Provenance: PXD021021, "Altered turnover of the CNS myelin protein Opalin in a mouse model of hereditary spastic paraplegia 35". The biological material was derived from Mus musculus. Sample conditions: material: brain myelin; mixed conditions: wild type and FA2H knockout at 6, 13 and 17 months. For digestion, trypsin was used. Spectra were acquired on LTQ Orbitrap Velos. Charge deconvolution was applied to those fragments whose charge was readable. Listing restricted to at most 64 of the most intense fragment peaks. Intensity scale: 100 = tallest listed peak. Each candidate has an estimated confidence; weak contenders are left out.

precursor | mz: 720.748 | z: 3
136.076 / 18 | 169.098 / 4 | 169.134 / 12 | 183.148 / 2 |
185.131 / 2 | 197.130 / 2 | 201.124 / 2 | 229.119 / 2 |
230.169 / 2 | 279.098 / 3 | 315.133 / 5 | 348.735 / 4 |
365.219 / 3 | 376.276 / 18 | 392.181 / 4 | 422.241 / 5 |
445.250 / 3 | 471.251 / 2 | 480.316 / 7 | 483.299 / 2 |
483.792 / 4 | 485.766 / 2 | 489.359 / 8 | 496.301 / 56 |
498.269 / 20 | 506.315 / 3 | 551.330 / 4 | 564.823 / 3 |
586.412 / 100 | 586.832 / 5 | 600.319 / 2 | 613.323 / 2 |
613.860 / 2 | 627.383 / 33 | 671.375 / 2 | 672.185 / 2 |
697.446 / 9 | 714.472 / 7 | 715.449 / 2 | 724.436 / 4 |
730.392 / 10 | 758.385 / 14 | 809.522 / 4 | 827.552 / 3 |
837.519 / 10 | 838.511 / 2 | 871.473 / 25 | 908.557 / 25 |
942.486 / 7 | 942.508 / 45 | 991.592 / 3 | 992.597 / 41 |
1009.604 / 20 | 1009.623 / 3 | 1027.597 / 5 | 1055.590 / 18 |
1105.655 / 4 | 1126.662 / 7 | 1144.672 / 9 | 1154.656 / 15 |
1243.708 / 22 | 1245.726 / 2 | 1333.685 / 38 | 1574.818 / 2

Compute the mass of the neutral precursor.
2159.222 Da. Working: subtract the proton mass 1.00728 from the m/z, then multiply by 3.

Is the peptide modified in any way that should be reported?
Yep: a TMT 6/10/11-plex tag on the N-terminus and a TMT 6/10/11-plex tag on K14.

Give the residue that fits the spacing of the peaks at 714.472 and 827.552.
Gap of 113.080 observed, consistent with residue mass 113.084 for leucine or isoleucine (L/I).

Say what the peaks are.
* 136.076 = immonium Y
* 201.124 = internal DL-CO
* 229.119 = internal DL
* 230.169 = cleaved tag
* 279.098 = internal YD
* 376.276 = y1+
* 392.181 = internal IYD
* 489.359 = y2+
* 498.269 = b2+
* 586.412 = y3+
* 697.446 = y4-NH3+
* 714.472 = y4+
* 730.392 = a4+
* 758.385 = b4+
* 827.552 = y5+
* 871.473 = b5+
* 942.508 = b6+
* 1027.597 = a7+
* 1055.590 = b7+
* 1105.655 = y7+
* 1333.685 = b9+
* 1574.818 = b11+

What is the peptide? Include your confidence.
(+229.16)-MHPYLAIYDLQPLK(+229.16) (high, 99%)

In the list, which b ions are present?
b2, b4, b5, b6, b7, b9 and b11.

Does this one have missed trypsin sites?
Missed cleavages: none.

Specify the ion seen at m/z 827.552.
That's y5+ at m/z 827.552, in other words the last 5 residues (LQPLK), charge 1+.

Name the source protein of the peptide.
Phospholipase D2 (Pld2, P97813), residues 40 to 53.